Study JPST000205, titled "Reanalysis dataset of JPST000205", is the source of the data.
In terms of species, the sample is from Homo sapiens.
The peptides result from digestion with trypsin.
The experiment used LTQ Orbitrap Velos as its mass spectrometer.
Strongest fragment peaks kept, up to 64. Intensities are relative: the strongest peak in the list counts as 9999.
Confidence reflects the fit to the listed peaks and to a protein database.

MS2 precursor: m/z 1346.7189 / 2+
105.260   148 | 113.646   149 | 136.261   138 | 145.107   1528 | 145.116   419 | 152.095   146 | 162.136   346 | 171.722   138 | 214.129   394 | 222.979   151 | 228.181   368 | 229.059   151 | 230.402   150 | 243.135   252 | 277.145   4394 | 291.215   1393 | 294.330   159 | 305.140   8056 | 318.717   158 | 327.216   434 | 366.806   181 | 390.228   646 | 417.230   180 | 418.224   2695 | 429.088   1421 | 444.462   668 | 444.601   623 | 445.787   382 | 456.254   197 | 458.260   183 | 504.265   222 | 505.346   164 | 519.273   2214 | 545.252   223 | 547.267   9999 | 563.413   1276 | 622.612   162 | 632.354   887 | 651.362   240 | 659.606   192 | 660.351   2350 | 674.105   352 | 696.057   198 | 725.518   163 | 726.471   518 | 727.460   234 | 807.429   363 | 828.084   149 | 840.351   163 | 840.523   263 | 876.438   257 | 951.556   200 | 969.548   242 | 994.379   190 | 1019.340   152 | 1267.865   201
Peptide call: [+144.1021]-C[+57.0215]LELFSELAEDK[+144.1021]ENYK[+144.1021]K[+144.1021]
Confidence: 0.99
Also possible: none
Modified residues: an iTRAQ 4-plex tag on the N-terminus, carbamidomethylation on C1, an iTRAQ 4-plex tag on K12, an iTRAQ 4-plex tag on K16 and an iTRAQ 4-plex tag on K17
Error: -1.6 ppm
Share of listed intensity explained: 74%
Bonds covered: 8 of 16
Taxon: Homo sapiens
Annotated peaks:
int. LE 243.135
a1 277.145
y1 291.215
b1 305.140
a2 390.228
b2 418.224
a3 519.273
b3 547.267
y2 563.413
a4 632.354
b4 660.351
y3 726.471
y4 840.523
b6-H2O 876.438
y5-H2O 951.556